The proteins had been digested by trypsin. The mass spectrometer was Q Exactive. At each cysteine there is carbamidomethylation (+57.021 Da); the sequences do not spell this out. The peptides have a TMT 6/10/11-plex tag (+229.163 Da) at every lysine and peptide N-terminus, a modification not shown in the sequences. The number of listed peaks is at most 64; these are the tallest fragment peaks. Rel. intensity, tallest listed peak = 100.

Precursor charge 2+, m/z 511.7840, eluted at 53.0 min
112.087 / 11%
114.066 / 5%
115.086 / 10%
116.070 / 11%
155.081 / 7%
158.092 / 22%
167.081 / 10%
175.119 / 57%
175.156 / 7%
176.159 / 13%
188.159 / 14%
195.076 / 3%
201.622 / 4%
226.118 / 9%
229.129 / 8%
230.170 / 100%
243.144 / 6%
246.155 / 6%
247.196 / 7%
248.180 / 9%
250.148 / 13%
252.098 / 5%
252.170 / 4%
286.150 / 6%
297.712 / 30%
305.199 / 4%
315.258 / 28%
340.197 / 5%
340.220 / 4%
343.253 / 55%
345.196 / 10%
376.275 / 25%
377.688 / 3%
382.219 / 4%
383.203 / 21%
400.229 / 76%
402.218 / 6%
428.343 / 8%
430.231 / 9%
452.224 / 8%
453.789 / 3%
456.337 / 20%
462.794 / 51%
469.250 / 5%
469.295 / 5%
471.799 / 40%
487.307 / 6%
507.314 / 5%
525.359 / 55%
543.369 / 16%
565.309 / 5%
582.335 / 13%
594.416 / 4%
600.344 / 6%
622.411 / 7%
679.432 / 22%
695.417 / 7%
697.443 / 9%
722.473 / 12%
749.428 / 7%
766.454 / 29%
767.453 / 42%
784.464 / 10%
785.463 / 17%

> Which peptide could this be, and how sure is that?
1) LLS[Phospho]PGAR	0.99

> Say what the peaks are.
- y1, 175.119
- y2, 246.155
- y4, 400.229
- b1, 343.253
- b2, 456.337
- y1-NH3, 158.092
- y2-NH3, 229.129
- y3-NH3, 286.150
- y4-H2O, 382.219
- y4-NH3, 383.203
- y5-H3PO4, 469.250
- y6-H3PO4, 582.335
- b3-H3PO4, 525.359
- b4-H3PO4, 622.411
- b5-H3PO4, 679.432
- a1, 315.258
- a2, 428.343
- prec-H3PO4++, 462.794
- int PG, 155.081
- int PGA, 226.118
- immonium R-NH3, 112.087
- cleaved tag, 230.170

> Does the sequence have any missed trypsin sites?
No missed sites.

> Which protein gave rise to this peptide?
Catechol O-methyltransferase (COMT, P21964), residues 129 to 135.

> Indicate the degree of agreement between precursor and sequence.
Calc. m/z 511.7835, error +1.0 ppm.

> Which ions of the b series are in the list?
b1 and b2.